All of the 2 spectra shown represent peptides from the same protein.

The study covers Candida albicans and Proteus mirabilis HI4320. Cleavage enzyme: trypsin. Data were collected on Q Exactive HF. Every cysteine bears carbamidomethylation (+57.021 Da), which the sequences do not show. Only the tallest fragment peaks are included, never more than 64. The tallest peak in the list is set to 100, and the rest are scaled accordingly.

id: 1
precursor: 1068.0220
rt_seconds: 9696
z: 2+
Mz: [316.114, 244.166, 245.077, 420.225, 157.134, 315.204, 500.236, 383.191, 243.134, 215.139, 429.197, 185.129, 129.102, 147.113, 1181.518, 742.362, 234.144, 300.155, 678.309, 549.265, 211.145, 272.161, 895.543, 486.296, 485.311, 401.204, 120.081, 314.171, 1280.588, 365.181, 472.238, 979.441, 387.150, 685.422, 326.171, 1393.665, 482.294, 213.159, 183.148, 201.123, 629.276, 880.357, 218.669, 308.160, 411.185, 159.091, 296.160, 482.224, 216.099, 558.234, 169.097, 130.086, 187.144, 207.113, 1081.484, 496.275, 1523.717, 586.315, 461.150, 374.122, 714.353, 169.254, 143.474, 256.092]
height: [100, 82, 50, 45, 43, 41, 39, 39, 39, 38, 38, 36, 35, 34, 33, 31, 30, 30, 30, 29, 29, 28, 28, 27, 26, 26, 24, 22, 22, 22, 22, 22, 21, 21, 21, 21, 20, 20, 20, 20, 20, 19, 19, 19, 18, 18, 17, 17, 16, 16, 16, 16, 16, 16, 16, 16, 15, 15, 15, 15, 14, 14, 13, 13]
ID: AIDEALELVTTVSDEEWSK [99%]
Fragment ions: 129.102 is y(1)-H2O; 130.086 is y(1)-NH3; 147.113 is y(1); 157.134 is a(2); 159.091 is imm. W; 185.129 is b(2); 234.144 is y(2); 272.161 is a(3); 296.160 is EAL-H2O internal; 300.155 is b(3); 314.171 is EAL internal; 316.114 is DEA internal; 401.204 is a(4); 411.185 is b(4)-H2O; 420.225 is y(3); 429.197 is b(4); 461.150 is SDEE internal; 472.238 is a(5); 482.224 is b(5)-H2O; 500.236 is b(5); 549.265 is y(4); 678.309 is y(5); 742.362 is b(7); 880.357 is y(7); 979.441 is y(8); 1181.518 is y(10); 1280.588 is y(11); 1393.665 is y(12)

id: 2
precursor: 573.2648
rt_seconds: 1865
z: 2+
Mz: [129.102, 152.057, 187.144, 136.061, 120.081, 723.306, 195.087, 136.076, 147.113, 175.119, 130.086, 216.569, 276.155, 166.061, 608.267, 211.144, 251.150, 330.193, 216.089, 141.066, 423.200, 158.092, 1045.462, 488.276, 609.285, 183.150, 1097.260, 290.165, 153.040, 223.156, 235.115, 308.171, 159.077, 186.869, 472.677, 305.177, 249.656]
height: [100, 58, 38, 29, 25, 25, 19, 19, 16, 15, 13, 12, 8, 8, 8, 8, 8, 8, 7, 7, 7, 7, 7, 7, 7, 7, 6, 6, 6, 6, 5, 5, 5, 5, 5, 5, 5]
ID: HGLDANDFKE [99%]
Fragment ions: 120.081 is imm. F; 195.087 is b(2); 276.155 is y(2); 308.171 is b(3); 423.200 is b(4); 723.306 is b(7)

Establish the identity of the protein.
Two-component system response regulator (Sigma-54 interacting regulator) (PMI1872, B4EZW0, Proteus mirabilis).

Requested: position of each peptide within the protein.
AIDEALELVTTVSDEEWSK (117-135), HGLDANDFKE (436-445).

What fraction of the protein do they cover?
Coverage: 29 of 445 residues, 7%.